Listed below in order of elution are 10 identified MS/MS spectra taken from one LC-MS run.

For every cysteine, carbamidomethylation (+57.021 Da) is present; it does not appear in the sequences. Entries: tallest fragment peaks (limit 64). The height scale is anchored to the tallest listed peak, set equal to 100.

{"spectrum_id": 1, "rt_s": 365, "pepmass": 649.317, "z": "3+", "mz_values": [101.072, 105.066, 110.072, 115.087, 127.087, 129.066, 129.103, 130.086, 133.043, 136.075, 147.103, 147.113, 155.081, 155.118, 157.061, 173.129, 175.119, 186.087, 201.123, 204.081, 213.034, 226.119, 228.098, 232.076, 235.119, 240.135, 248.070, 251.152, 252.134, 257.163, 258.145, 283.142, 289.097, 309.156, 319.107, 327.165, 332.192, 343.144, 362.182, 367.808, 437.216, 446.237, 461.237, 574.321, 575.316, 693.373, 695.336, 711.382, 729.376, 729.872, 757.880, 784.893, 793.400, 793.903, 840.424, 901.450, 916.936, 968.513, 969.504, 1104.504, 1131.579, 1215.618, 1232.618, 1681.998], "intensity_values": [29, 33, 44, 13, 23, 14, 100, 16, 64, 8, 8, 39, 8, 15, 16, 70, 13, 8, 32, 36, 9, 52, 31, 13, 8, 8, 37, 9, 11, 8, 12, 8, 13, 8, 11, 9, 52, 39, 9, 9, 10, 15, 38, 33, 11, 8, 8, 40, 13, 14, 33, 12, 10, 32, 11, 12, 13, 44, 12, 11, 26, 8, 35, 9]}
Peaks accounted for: y1 147.113; y3 332.192; y4 461.237; y5 574.321; y6 711.382; y7 840.424; y8 968.513; y9 1131.579; y10 1232.618; y12++ 729.376; y13++ 757.880; y14++ 793.400; y16++ 916.936; b2 201.123; y1-H2O 129.103; y1-NH3 130.086; y2-H2O 257.163; y2-NH3 258.145; y6-H2O 693.373; y10-NH3 1215.618; y14-NH3++ 784.893; b3-H2O 343.144; a2 173.129; int(GP-CO) 127.087; int(AG) 129.066; int(GP) 155.081; int(GQ) 186.087; int(CA-CO) 204.081; int(PQ) 226.119; int(CA) 232.076; int(SC) 248.070; int(HL) 251.152; int(GPQ) 283.142; int(CAG) 289.097; int(PQT-H2O) 309.156; int(SCA) 319.107; int(PQT) 327.165; int(HLEG) 437.216; Q immonium 101.072; H immonium 110.072; C(cam) immonium 133.043; Y immonium 136.075; y12++ isotope 729.872
Top candidate: ISCAGPQTYKEHLEGQK, high
Source protein: Zinc finger RNA-binding protein (ZFR, Q96KR1)
Taxon: Homo sapiens
Observed mass: 1944.929 Da

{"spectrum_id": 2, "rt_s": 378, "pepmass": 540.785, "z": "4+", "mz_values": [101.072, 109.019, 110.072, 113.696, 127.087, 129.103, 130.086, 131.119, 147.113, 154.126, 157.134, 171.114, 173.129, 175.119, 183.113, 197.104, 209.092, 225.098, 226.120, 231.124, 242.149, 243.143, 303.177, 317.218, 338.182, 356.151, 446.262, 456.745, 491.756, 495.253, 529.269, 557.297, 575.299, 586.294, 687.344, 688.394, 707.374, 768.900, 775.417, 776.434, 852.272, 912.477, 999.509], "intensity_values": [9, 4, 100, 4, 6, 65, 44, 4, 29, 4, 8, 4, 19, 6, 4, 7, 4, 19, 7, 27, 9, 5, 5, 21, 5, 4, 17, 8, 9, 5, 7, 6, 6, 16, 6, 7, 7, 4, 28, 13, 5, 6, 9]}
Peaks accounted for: y1 147.113; y3 317.218; y4 446.262; y5 575.299; y6 688.394; y7 775.417; y8 912.477; y8++ 456.745; y9 999.509; b14+++ 529.269; y1-H2O 129.103; y1-NH3 130.086; y5-H2O 557.297; y14-NH3++ 768.900; int(GL) 171.114; int(SH-CO) 197.104; int(SH) 225.098; int(NK) 243.143; int(LSH) 338.182; Q immonium 101.072; H immonium 110.072
Top candidate: INKHNNQQALSHSIEEGLK, fairly high
Source protein: E3 ubiquitin-protein ligase RING2 (RNF2, Q99496)
Taxon: Homo sapiens
Observed mass: 2159.111 Da

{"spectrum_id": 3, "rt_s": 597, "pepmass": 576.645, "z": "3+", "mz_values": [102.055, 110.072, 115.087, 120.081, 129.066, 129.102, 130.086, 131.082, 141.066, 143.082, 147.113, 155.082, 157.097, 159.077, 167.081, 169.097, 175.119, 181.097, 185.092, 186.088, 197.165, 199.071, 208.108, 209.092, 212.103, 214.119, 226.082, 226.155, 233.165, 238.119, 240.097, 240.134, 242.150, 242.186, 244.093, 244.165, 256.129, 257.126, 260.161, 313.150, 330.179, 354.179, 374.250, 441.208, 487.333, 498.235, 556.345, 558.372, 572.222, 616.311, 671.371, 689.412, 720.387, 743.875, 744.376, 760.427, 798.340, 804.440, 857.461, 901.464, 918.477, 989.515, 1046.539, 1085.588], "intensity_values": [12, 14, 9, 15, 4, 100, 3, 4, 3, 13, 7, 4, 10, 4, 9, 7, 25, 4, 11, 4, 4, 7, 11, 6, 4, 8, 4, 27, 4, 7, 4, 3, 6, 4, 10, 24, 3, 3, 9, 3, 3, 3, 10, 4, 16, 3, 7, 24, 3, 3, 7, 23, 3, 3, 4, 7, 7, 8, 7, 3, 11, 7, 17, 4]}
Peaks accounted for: y1 175.119; y3 374.250; y4 487.333; y5 558.372; y6 689.412; y7 804.440; y8 918.477; y9 989.515; y10 1046.539; y12++ 616.311; y15++ 743.875; b2 242.186; y8-NH3 901.464; int(PSA-H2O) 238.119; int(PSA) 256.129; int(AGQ) 257.126; int(PSAG) 313.150; int(PSAGQ) 441.208; y15++ isotope 744.376
Top candidate: KLPSAGQGANDMALAKR, high
Source protein: Cytospin-A (SPECC1L, Q69YQ0)
Taxon: Homo sapiens
Observed mass: 1726.913 Da

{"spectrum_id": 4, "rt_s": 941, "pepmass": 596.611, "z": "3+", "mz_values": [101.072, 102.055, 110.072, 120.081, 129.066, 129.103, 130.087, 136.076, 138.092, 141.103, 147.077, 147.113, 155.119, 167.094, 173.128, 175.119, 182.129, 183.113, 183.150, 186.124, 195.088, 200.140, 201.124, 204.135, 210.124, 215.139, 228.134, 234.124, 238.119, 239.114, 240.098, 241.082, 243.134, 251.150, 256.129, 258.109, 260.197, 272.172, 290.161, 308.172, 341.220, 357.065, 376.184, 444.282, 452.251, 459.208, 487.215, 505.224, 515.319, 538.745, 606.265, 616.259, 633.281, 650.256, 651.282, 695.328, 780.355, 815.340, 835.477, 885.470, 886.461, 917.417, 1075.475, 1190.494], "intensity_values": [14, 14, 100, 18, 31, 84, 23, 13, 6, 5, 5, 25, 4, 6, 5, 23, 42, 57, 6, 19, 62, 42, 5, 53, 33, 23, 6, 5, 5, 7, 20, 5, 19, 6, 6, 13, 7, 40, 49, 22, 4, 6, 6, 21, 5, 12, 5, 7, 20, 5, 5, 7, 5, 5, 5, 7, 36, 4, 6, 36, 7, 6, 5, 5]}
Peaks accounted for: y1 147.113; y2 204.135; y4 376.184; y5 505.224; y6 633.281; y7 780.355; y8 917.417; y8++ 459.208; y10 1075.475; y11 1190.494; b2 228.134; b3 341.220; y1-H2O 129.103; y1-NH3 130.087; y2-H2O 186.124; y5-H2O 487.215; y6-NH3 616.259; y12-NH3++ 651.282; b2-H2O 210.124; b4-H2O 452.251; b6-H2O 695.328; a1 101.072; a2 200.140; E immonium 102.055; H immonium 110.072; F immonium 120.081
Top candidate: QVIEQN[+0.9840]GTHFQEGDGK, fairly high; else QVIEQ[+0.9840]NGTHFQEGDGK, very low
The doubt is over which residue is modified.
Source protein: Dystonin (DST, Q03001)
Taxon: Homo sapiens
Observed mass: 1786.811 Da

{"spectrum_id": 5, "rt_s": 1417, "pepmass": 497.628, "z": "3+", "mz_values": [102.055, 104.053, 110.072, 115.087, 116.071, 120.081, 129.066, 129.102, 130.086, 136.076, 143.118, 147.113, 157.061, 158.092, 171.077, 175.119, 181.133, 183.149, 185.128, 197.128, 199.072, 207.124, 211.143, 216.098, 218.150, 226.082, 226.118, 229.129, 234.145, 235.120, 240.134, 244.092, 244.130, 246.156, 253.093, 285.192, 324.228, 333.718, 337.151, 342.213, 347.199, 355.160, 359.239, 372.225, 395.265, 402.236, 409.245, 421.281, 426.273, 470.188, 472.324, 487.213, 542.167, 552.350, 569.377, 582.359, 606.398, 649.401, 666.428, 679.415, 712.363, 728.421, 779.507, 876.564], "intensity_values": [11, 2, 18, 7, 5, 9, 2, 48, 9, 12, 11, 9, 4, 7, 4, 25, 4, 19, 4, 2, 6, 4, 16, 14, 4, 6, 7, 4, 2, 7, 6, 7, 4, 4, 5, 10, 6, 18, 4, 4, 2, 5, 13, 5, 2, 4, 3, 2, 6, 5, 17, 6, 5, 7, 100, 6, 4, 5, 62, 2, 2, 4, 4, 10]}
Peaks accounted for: y1 175.119; y2 246.156; y3 359.239; y4 472.324; y5 569.377; y5++ 285.192; y6 666.428; y6++ 333.718; y7 779.507; y8 876.564; b2 244.092; b4 487.213; b6 712.363; y1-NH3 158.092; y2-NH3 229.129; y3-NH3 342.213; y5-NH3 552.350; y6-NH3 649.401; b2-H2O 226.082; b3-NH3 355.160; b4-NH3 470.188; a2 216.098; int(PL-CO) 183.149; int(LA) 185.128; int(PL) 211.143; int(KD) 244.130; int(PLL) 324.228; int(KDK) 372.225; int(PLLA) 395.265; int(LPPL) 421.281; E immonium 102.055
Top candidate: NEKDKPLPPLLAR, high
Source protein: Chromodomain-helicase-DNA-binding protein 3 (CHD3, Q12873)
Taxon: Homo sapiens
Observed mass: 1489.862 Da

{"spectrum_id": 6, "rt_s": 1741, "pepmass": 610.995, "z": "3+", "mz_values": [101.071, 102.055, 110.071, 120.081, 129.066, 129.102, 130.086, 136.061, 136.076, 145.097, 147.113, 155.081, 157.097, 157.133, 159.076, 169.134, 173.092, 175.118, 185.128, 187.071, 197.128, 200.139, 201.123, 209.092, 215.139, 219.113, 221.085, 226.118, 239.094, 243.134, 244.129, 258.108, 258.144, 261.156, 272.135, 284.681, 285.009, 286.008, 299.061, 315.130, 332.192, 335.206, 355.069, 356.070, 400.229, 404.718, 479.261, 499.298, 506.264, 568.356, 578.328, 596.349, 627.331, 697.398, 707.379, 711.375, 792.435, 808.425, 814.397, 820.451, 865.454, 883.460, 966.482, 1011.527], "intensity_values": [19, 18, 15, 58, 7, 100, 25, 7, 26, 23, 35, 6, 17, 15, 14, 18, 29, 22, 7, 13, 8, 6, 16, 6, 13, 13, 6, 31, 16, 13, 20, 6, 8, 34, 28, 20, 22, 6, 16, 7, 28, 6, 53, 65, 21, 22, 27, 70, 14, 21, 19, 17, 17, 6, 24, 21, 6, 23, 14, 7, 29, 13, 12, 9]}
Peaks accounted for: y1 147.113; y2 261.156; y3 332.192; y4 479.261; y5 578.328; y6 707.379; y7 820.451; b2 272.135; b3 400.229; b5 596.349; b6 697.398; b8 883.460; b9 1011.527; b9++ 506.264; b11++ 627.331; y1-H2O 129.102; y1-NH3 130.086; y2-NH3 244.129; b8-H2O 865.454; a5 568.356; int(VTG) 258.144; int(GEQ) 315.130; Q immonium 101.071; E immonium 102.055; F immonium 120.081
Top candidate: RDKPVTGEQIEVFANK, high
Source protein: THO complex subunit 1 (THOC1, Q96FV9)
Taxon: Homo sapiens
Observed mass: 1829.963 Da

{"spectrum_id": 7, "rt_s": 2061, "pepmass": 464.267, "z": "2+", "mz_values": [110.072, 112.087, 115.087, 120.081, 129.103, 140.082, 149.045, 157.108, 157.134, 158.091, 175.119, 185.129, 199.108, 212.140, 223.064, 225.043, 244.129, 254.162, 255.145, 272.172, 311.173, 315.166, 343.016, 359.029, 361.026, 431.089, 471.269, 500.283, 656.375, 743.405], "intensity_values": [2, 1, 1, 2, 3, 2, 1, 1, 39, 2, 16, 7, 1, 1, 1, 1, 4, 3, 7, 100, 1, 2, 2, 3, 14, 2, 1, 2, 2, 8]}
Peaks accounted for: y1 175.119; y2 272.172; y4 500.283; y6 656.375; y7 743.405; b2 185.129; y1-H2O 157.108; y1-NH3 158.091; y2-H2O 254.162; y2-NH3 255.145; b4-H2O 311.173; a2 157.134; int(SGV) 244.129; R-NH3 immonium 112.087
Top candidate: AISGVLDPR, high
Source protein: Microtubule-actin cross-linking factor 1, isoforms 1/2/3/4/5 (MACF1, Q9UPN3)
Taxon: Homo sapiens
Observed mass: 926.519 Da

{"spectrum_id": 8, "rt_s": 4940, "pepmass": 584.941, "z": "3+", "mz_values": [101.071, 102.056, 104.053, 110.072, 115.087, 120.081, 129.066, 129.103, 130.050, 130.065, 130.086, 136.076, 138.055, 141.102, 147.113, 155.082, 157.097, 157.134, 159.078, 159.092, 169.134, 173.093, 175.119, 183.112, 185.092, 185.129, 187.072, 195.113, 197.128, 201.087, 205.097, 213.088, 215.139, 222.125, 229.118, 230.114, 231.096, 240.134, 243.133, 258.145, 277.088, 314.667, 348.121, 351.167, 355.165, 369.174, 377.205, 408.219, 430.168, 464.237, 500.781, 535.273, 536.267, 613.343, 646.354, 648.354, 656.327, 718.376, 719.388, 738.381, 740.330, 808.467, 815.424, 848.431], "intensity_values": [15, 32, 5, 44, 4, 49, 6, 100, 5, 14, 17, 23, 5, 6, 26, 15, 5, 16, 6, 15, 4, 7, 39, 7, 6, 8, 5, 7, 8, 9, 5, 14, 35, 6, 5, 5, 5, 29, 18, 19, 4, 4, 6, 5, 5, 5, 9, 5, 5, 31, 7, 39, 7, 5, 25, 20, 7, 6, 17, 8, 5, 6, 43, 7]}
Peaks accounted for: y1 147.113; y3 377.205; y4 464.237; y5 535.273; y6 648.354; y7 719.388; y8 848.431; b2 258.145; y1-H2O 129.103; y1-NH3 130.086; y2-NH3++ 130.065; b2-H2O 240.134; b3-NH3 355.165; b6-H2O 740.330; a1 102.056; int(EAM[+15.9949]) 348.121; M immonium 104.053; W immonium 159.092
Top candidate: EKNWEAM[+15.9949]EALASTEK, high
Source protein: Kinectin (KTN1, Q86UP2)
Taxon: Homo sapiens
Observed mass: 1751.801 Da

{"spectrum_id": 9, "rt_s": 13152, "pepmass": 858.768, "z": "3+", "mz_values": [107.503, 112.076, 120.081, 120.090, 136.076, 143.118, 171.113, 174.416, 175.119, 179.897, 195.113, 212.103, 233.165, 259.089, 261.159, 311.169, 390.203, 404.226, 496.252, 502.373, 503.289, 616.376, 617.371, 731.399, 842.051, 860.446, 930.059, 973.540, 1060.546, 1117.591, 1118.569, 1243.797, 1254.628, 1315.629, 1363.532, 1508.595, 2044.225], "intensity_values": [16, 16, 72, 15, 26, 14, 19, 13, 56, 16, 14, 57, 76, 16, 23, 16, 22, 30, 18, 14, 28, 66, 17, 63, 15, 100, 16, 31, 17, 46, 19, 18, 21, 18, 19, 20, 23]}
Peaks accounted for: y1 175.119; y3 404.226; y4 503.289; y5 616.376; y6 731.399; y7 860.446; y8 973.540; y9 1060.546; y10 1117.591; b2 261.159; b3 390.203; a2 233.165; int(VA-CO) 143.118; int(VA) 171.113; int(NP) 212.103; int(PNV) 311.169; F immonium 120.081
Top candidate: FLEMANPNVAGLEAGSIEDIVTQR, fairly high
Source protein: Microtubule-actin cross-linking factor 1, isoforms 1/2/3/4/5 (MACF1, Q9UPN3)
Taxon: Homo sapiens
Observed mass: 2573.282 Da

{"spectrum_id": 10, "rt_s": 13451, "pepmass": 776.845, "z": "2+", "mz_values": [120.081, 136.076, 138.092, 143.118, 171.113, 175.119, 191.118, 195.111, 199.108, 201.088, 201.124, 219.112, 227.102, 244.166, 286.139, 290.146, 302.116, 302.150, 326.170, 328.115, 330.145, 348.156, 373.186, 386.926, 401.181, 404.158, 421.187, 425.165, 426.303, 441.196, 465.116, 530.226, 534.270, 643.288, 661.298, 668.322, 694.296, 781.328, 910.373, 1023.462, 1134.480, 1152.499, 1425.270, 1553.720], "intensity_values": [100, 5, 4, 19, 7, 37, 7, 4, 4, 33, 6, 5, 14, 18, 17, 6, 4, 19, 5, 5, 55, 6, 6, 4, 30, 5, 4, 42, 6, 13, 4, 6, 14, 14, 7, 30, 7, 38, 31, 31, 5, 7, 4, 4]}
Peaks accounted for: y1 175.119; y2 290.146; y3 421.187; y4 534.270; y5 694.296; y6 781.328; y7 910.373; y8 1023.462; y9 1152.499; b3 330.145; b4 401.181; b5 530.226; y3-NH3 404.158; y9-H2O 1134.480; a3 302.150; a4 373.186; int(AF-CO) 191.118; int(AE) 201.088; int(AF) 219.112; int(FAE) 348.156; F immonium 120.081
Top candidate: [-17.0265]-QAFAELESCLMDR, high
Source protein: Spermatogenesis-associated serine-rich protein 2 (SPATS2, Q86XZ4)
Taxon: Homo sapiens
Observed mass: 1551.675 Da

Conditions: The biological material was derived from Homo sapiens. Sample details: strain: HUVEC (primary human umbilical vein endothelial cells); material: endothelial cells; treatment: interleukin 1-beta; extract: nuclear protein fraction; method: label-free DDA, Q Exactive. The proteins had been digested by trypsin. MS/MS fragmentation: HCD.